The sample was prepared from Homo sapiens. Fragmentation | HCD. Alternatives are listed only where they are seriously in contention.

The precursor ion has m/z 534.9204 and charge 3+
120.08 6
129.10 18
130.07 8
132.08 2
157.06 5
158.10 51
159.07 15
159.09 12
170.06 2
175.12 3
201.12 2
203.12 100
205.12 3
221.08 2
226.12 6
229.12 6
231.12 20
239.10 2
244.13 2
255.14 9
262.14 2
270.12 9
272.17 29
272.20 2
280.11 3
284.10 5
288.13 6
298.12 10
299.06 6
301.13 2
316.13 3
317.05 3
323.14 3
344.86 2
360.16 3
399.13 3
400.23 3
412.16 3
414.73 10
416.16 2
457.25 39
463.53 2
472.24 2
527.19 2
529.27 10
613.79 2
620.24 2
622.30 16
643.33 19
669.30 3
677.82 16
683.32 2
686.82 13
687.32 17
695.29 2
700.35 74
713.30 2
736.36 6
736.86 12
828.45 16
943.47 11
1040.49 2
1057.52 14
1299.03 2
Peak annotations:
| m/z | ion |
|---|---|
| 175.12 | y(1) |
| 272.17 | y(2) |
| 400.23 | y(3) |
| 457.25 | y(4) |
| 643.33 | y(5) |
| 700.35 | y(6) |
| 828.45 | y(7) |
| 414.73 | y(7) 2+ |
| 943.47 | y(8) |
| 472.24 | y(8) 2+ |
| 1057.52 | y(9) |
| 529.27 | y(9) 2+ |
| 622.30 | y(10) 2+ |
| 686.82 | y(11) 2+ |
| 736.36 | y(12) 2+ |
| 231.12 | b(2) |
| 360.16 | b(3) |
| 255.14 | y(2)-NH3 |
| 683.32 | y(6)-NH3 |
| 1040.49 | y(9)-NH3 |
| 613.79 | y(10)-NH3 2+ |
| 677.82 | y(11)-H2O 2+ |
| 203.12 | a(2) |
| 201.12 | internal VE-CO |
| 226.12 | internal QP |
| 229.12 | internal VE |
| 244.13 | internal DK |
| 288.13 | internal EW-CO |
| 298.12 | internal EW-H2O |
| 301.13 | internal WN |
| 316.13 | internal EW |
| 416.16 | internal WND |
| 159.09 | immonium W |
| 687.32 | y(11) 2+ isotope |
Suggested sequence: MVEWNDKGWGQPR (0.99)
PTMs: none
Molecular formula: C71H103N21O20S
Monoisotopic mass: 1601.7409 Da
Mass error: -1.0 ppm
Share of listed intensity explained: 73%
Backbone bonds with an ion: 12 of 12
Protein match: Branched-chain-amino-acid aminotransferase, mitochondrial (BCAT2, O15382)
Residues: 67-79
Species: Homo sapiens